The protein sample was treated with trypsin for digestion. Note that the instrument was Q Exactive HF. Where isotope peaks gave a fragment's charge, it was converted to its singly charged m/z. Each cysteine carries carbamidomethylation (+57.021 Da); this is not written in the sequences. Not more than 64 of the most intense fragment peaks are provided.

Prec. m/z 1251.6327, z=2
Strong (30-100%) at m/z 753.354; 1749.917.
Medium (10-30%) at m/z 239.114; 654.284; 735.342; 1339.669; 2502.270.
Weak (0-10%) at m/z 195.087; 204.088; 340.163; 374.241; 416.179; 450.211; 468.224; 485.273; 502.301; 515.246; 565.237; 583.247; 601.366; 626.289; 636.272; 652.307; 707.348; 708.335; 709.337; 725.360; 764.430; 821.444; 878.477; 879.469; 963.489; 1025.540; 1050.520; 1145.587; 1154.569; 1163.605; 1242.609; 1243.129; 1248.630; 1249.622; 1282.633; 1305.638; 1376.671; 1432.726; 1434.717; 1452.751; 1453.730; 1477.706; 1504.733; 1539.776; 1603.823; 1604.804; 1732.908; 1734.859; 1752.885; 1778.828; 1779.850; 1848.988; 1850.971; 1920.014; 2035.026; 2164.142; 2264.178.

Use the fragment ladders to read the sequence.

The 2+ precursor ion, m/z 1251.6327, has neutral mass 2501.251 Da.

y series, C-terminal residue first, counted from water plus a proton (19.018):
y? 374.241: +355.223 = a stretch of undetermined residues
y? 502.301: +128.060 = Q
y? 601.366: +99.065 = V
y? 764.430: +163.064 = Y
y? 821.444: +57.014 = G
y? 878.477: +57.033 = G
y? 1025.540: +147.063 = F
y? 1154.569: +129.029 = E
y? 1282.633: +128.064 = Q
y? 1339.669: +57.036 = G
y? 1452.751: +113.082 = L/I
y? 1539.776: +87.025 = S
y? 1749.917: +210.141 = perhaps L/I + P (order unknown)
y? 1848.988: +99.071 = V
y? 1920.014: +71.026 = A
y? 2035.026: +115.012 = D
Final y -> MH+: 467.23 = a stretch of undetermined residues

b ions: N-terminus first, starting mass one proton (1.007):
b2 239.114: +238.107 = perhaps H + T (order unknown)
b3 340.163: +101.049 = T
b4 468.224: +128.061 = Q
b5 583.247: +115.023 = D
b6 654.284: +71.037 = A
b7 753.354: +99.070 = V
b9 963.489: +210.135 = perhaps L/I + P (order unknown)
b10 1050.520: +87.031 = S
b11 1163.605: +113.085 = L/I

Partial sequence: [238.107]TQDAV[210.135]SLGQEFGGYVQ[355.223]. L = Leu or Ile.

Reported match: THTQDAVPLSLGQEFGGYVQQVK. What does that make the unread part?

The gap of 238.107 is TH, calculated 238.107.
The gap of 210.135 is PL, calculated 210.137.
The gap of 355.223 is QVK, calculated 355.222.
Whole peptide: calculated 2501.255 Da, measured 2501.251.

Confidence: 0.99
Marked peaks: 239.11 is b2, 340.16 is b3, 374.24 is y3, 416.18 is internal TQDA, 450.21 is b4-H2O, 468.22 is b4, 485.27 is y4-NH3, 502.30 is y4, 565.24 is b5-H2O, 583.25 is b5, 601.37 is y5, 626.29 is a6, 636.27 is b6-H2O, 654.28 is b6, 725.36 is a7, 735.34 is b7-H2O, 753.35 is b7, 764.43 is y6, 821.44 is y7, 878.48 is y8, 963.49 is b9, 1025.54 is y9, 1050.52 is b10, 1145.59 is b11-H2O, 1154.57 is y10, 1163.61 is b11, 1242.61 is precursor-H2O^2, 1243.13 is precursor-NH3^2, 1282.63 is y11, 1339.67 is y12, 1434.72 is y13-H2O, 1452.75 is y13, 1477.71 is b14, 1539.78 is y14, 1732.91 is y16-NH3, 1749.92 is y16, 1848.99 is y17, 1920.01 is y18, 2035.03 is y19, 2264.18 is y21, 2502.27 is precursor